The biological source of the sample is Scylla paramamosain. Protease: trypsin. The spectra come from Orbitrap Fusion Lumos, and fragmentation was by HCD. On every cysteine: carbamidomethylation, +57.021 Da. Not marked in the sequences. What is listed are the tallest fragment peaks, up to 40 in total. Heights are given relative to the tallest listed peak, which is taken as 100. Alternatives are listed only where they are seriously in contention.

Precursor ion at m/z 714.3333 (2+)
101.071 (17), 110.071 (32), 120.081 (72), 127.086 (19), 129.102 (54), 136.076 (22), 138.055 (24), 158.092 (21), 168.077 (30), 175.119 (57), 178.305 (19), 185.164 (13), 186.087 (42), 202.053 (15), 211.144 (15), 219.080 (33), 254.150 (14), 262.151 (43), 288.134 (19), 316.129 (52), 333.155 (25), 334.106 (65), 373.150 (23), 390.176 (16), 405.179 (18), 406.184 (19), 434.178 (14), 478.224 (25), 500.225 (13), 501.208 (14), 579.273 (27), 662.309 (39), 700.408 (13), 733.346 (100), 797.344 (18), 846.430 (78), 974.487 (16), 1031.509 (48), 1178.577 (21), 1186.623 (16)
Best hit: QGFGQLAM(ox)TSESR [0.99]
Molecular formula: C58H94N18O22S
Share of listed intensity explained: 68%
From protein: Trifunctional enzyme subunit alpha, mitochondrial (O3P69_019337, A0AAW0SVH0)
Organism: Scylla paramamosain
Observed mass: 1426.652 Da
Labelled peaks:
175.119,y1+
262.151,y2+
478.224,y4+
579.273,y5+
797.344,y7+
186.087,b2+
333.155,b3+
390.176,b4+
662.309,y6-CH4SO+
733.346,y7-CH4SO+
846.430,y8-CH4SO+
974.487,y9-CH4SO+
1031.509,y10-CH4SO+
1178.577,y11-CH4SO+
168.077,b2-H2O+
316.129,b3-NH3+
373.150,b4-NH3+
500.225,b5-H2O+
501.208,b5-NH3+
101.071,a1+
158.092,a2+
219.080,int. AM(ox)
120.081,imm F